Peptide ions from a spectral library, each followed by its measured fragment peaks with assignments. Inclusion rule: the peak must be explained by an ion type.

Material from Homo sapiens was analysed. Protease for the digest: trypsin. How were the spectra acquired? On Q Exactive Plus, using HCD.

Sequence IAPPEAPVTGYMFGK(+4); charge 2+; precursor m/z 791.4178
151.139 5 y1+
157.134 4 a2+
167.119 3 b2-H2O+
185.128 18 b2+
190.149 2 y2-H2O+
208.160 14 y2+
298.140 13 internal PEA
324.156 8 internal PPE
355.230 11 y3+
395.193 14 y7-H2O++
486.268 4 y4+
502.267 4 y9++
591.314 3 internal PPEAPV
593.298 4 y11-H2O++
650.831 21 y12++
690.361 5 y13-H2O++
699.358 100 y13++
706.355 5 y6+
807.398 8 y7+
1003.522 29 y9+
1074.560 13 y10+
1203.608 7 y11+
1300.652 21 y12+
1397.721 3 y13+
Certainty: 99%